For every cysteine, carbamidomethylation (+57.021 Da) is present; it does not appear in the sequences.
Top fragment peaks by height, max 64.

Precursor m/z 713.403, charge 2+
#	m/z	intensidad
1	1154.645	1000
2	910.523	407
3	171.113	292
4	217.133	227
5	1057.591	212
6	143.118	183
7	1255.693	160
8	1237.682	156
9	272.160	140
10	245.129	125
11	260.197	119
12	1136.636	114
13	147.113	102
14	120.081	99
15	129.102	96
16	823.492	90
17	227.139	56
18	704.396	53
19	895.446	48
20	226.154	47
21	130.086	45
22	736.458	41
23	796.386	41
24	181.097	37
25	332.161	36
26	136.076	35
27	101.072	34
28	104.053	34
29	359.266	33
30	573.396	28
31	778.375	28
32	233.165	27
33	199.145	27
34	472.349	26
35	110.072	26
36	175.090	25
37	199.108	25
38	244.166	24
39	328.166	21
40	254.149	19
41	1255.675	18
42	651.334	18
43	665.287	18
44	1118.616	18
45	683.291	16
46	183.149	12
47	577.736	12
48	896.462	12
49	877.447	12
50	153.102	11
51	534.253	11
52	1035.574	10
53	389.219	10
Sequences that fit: {"GLTPFSSYTLVLK": "secure, 99%"}
Source protein: Neuroglian (NEMVEDRAFT_v1g240518, A7RT95)
Residues: 979-991
Residues whose order the peaks leave open: G1-L2
Ions assigned:
Imm-F	120.081
y1-H2O	129.102
y1-NH3	130.086
Imm-Y	136.076
a2	143.118
y1	147.113
b2-H2O	153.102
b2	171.113
internal-TP-H2O	181.097
internal-TP	199.108
internal-PF-CO	217.133
a3	244.166
internal-PF	245.129
b3-H2O	254.149
y2	260.197
b3	272.160
internal-PFS	332.161
y3	359.266
y4	472.349
y5	573.396
precursor-H2O++	704.396
y6	736.458
y7	823.492
y8	910.523
y9	1057.591
y10-H2O	1136.636
y10	1154.645
y11-H2O	1237.682
y11	1255.693

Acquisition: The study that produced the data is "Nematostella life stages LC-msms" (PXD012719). The sample was obtained from Nematostella vectensis. Cleaved with trypsin. Instrument = Q Exactive. Processing: isotope clusters collapsed and converted to charge 1; other peaks left as measured.